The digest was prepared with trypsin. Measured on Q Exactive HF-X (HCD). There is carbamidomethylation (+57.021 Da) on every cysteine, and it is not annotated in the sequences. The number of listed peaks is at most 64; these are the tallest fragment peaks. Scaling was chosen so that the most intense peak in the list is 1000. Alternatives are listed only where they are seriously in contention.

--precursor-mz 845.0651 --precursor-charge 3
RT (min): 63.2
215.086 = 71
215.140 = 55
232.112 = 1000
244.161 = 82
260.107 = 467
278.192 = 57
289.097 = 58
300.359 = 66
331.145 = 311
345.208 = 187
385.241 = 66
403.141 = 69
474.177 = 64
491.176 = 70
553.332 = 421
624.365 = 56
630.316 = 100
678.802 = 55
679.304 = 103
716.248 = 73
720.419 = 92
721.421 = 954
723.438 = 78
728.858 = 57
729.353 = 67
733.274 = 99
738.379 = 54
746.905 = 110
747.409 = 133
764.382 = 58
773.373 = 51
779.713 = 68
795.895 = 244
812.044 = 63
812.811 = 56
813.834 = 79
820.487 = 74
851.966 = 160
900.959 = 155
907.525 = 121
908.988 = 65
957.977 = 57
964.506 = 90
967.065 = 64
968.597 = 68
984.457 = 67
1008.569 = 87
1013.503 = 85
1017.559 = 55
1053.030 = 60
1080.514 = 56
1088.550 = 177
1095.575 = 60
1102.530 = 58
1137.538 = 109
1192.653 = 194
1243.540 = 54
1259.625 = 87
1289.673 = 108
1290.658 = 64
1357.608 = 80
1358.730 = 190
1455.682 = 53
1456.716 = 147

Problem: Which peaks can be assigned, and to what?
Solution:
232.112,a2
260.107,b2
289.097,internal-CQ
331.145,b3
345.208,internal-PDK[Label:2H(4)]
385.241,y3
403.141,internal-CQN
474.177,internal-ACQN
491.176,b4
553.332,y5
624.365,y6
716.248,b6-17
721.421,y7
728.858,y14^2
733.274,b6
813.834,b14^2
820.487,y8
851.966,y17-98^2
900.959,y17^2
907.525,y9
908.988,y18-98^2
957.977,y18^2
1008.569,y10
1013.503,y19-17^2
1053.030,y20-98^2
1088.550,y21-98^2
1137.538,y21^2
1192.653,y12
1243.540,b11-98
1358.730,y14-98
1456.716,y14

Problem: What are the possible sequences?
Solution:
  CVACQNPDK[Label:2H(4)]PS[Phospho]PSTSVPAPASFK[Label:2H(4)] - 98%

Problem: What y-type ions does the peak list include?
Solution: y3, y5, y6, y7, y8, y9, y10, y12, y14, y17, y18 and y21.

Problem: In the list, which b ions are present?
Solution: b2, b3, b4, b6 and b14.